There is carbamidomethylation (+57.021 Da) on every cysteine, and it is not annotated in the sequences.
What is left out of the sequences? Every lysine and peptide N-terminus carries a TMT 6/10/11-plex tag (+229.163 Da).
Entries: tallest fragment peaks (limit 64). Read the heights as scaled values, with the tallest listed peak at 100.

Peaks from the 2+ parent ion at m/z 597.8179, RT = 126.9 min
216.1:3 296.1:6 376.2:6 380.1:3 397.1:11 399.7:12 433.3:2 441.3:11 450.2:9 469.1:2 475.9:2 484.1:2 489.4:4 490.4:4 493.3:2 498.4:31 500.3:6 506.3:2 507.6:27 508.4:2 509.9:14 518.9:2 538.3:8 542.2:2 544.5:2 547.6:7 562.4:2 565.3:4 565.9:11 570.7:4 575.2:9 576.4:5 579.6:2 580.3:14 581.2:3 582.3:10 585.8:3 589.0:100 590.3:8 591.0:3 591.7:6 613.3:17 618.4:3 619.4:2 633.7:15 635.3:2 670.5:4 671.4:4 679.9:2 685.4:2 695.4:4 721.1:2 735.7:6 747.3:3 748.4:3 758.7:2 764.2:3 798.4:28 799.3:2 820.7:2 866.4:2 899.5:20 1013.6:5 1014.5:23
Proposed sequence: VGNIGQTNY, high, 99%
Modified residues: only the fixed ones; Elemental formula: C49[13C]4H84N13[15N]O17; Monoisotopic mass: 1193.6243 Da; Precursor mass error: -2.6 ppm; Observed mass: 1193.621 Da; Termini: one end was not made by the enzyme
Peak labels:
* 296.1 = y(2)
* 380.1 = y(3)-NH3
* 397.1 = y(3)
* 500.3 = b(3)
* 565.3 = y(5)-NH3
* 582.3 = y(5)
* 589.0 = prec-H2O(2+)
* 613.3 = b(4)
* 670.5 = b(5)
* 695.4 = y(6)
* 798.4 = b(6)
* 799.3 = b(6) isotope
* 866.4 = y(8)
* 899.5 = b(7)
* 1013.6 = b(8)

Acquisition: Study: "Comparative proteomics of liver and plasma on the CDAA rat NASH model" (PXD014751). Origin (species): Rattus norvegicus. Experimental condition: strain: Han Wistar (RjHan:WI); time: 12 weeks on diet; diet: CDAA and CSAA animals mixed in one TMT plex. Peptides were generated by digestion with trypsin. Fragmentation by CID; spectra measured on Orbitrap Fusion Lumos. Fragment m/z values are accurate only to about 0.5.